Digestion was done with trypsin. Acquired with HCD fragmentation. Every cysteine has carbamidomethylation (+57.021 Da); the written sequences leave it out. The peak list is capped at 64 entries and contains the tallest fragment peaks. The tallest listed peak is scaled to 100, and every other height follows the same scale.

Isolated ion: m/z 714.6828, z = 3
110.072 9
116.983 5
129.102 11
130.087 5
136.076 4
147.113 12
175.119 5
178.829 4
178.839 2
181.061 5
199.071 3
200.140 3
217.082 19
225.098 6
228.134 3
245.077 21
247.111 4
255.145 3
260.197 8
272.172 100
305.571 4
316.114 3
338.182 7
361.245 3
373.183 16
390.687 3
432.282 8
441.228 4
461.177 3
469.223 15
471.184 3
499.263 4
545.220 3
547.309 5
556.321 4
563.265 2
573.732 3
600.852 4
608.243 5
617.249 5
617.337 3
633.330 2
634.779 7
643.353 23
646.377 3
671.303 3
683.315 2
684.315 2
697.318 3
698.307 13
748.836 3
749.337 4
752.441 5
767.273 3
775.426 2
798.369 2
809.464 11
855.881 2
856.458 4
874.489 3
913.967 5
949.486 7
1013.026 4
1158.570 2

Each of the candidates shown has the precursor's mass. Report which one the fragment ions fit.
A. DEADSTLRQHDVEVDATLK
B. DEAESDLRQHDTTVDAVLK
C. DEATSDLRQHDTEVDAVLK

A, namely DEADSTLRQHDVEVDATLK.

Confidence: 99%
Fragment matches:
y1	147.113
y2	260.197
y3	361.245
y4	432.282
y5	547.309
y6	646.377
y7	775.426
y8	874.489
y15 2+	856.458
y16 2+	913.967
y17 2+	949.486
y17 3+	633.330
b2	245.077
b3	316.114
b11 2+	634.779
b12 2+	684.315
b13 2+	748.836
b14 2+	798.369
b15 2+	855.881
y1-H2O	129.102
y1-NH3	130.087
a2	217.082
Imm-H	110.072
b13 2+ 13C	749.337